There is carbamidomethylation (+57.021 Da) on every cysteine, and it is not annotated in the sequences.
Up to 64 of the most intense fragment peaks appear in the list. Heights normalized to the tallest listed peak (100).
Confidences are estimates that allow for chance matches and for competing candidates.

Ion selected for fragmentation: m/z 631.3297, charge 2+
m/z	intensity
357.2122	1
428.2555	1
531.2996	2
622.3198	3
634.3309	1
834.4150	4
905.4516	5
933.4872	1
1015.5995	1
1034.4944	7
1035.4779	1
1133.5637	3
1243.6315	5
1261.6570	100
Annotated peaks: 357.2122 b3+, 428.2555 b4+, 634.3309 y5+, 834.4150 y7+, 905.4516 y8+, 1034.4944 y9+, 1133.5637 y10+, 1261.6570 precursor+
What it could be: {"KVEAAEQVMTR": "very high, 99%"}
Modified residues: none
Elemental formula: C52H92N16O18S
Theoretical neutral mass: 1260.6496 Da
Mass error: -3.8 ppm
Bond coverage: 5 of 10
Neutral mass: 1260.645 Da
Order taken from the database: A5-E6, Q7-R11

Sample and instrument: The sample derives from Caulobacter vibrioides NA1000. The sample: strain: NA1000; medium: PYE. The digestion used trypsin. Instrument | timsTOF Pro.